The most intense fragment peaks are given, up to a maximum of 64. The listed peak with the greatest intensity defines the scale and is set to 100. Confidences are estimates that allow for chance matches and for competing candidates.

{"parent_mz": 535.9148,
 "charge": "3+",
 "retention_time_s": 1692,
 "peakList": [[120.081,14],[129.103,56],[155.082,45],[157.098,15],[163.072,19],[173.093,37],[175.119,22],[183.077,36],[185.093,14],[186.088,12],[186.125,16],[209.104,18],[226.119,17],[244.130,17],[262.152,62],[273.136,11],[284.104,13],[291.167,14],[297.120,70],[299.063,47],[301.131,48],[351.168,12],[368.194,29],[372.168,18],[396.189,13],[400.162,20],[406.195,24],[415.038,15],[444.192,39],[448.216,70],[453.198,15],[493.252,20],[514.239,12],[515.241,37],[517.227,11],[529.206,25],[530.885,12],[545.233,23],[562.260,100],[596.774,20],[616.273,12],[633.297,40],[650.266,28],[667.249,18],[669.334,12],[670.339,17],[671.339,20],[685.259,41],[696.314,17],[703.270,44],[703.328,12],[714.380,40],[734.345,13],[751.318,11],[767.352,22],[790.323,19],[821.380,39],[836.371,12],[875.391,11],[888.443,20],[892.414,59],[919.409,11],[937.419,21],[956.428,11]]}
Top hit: EANVYHASTANGESR [0.99]
PTMs: none
Formula: C65H100N22O26
Calculated monoisotopic mass: 1604.7179 Da
From protein: Serine/threonine-protein kinase RIO1 (RIOK1, Q9BRS2)
Residues: 191-205
Neutral mass: 1604.723 Da
Annotated peaks: 562.260 (y5) | 448.216 (y4) | 297.120 (b3-H2O) | 262.152 (y2) | 892.414 (y9) | 301.131 (int YH) | 633.297 (y6) | 821.380 (y8) | 173.093 (a2) | 515.241 (y10++) | 183.077 (b2-H2O) | 545.233 (y5-NH3) | 175.119 (y1) | 767.352 (b7-H2O) | 596.774 (y11++) | 372.168 (int YHA) | 209.104 (int HA) | 696.314 (b6-H2O) | 734.345 (y7) | 396.189 (b4-H2O) | 186.088 (int AN) | 703.328 (y13++) | 514.239 (int NVYH) | 616.273 (y6-NH3) | 875.391 (y9-NH3) | 273.136 (int YH-CO)

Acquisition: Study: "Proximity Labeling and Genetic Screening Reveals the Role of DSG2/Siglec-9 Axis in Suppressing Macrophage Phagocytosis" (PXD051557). Organism: Homo sapiens. The proteins underwent trypsin digestion. MS2 spectra: HCD, acquired on Q Exactive.